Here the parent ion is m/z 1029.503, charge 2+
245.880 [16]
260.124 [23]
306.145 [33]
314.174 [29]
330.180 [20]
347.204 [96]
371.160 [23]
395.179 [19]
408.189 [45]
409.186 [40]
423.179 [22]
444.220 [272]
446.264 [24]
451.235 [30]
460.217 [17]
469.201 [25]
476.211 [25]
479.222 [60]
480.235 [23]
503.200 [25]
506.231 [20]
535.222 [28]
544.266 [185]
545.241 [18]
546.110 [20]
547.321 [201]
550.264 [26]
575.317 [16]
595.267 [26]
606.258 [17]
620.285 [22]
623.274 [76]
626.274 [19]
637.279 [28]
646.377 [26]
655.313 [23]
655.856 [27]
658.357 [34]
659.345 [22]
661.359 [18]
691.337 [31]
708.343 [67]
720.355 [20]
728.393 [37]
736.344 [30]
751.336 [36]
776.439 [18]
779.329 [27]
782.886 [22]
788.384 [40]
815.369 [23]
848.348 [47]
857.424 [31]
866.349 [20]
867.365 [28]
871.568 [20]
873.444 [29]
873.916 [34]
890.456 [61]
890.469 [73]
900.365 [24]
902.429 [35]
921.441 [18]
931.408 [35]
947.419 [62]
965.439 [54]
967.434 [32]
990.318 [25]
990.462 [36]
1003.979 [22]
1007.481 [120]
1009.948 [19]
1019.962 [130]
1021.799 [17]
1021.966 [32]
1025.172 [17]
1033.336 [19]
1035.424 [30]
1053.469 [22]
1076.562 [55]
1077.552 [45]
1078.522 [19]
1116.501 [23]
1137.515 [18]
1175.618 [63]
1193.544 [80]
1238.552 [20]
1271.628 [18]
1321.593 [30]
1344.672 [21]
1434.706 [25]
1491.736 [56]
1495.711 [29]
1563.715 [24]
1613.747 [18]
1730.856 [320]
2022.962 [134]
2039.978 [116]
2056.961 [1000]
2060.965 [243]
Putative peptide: QQAPAADNSVSVDEVTVTAR, probability 90%
Mods: none
Molecular formula: C84H140N26O34
Theoretical neutral mass: 2057.0025 Da
Share of listed intensity explained: 22%
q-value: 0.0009
Source protein: TonB-dependent receptor (CCNA_00338, A0A0H3C5N1)
Protein positions: 25-44
Measured neutral mass: 2056.991 Da
Ion assignments: 330.180 is y3-17 | 347.204 is y3 | 408.189 is b4-17 | 446.264 is y4 | 469.201 is internal PAADN | 479.222 is b5-17 | 547.321 is y5 | 550.264 is b6-17 | 646.377 is y6 | 779.329 is b8-17 | 857.424 is y17-17^2 | 866.349 is b9-17 | 873.444 is y8-17 | 890.456 is y8 | 965.439 is b10-17 | 1076.562 is y10 | 1175.618 is y11 | 1491.736 is y14 | 1730.856 is y17

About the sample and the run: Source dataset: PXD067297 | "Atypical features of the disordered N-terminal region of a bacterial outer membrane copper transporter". Species: Caulobacter vibrioides NA1000. Recorded for this sample: strain: NA1000; medium: PYE. Cleavage enzyme: trypsin. The instrument in this experiment was timsTOF Pro.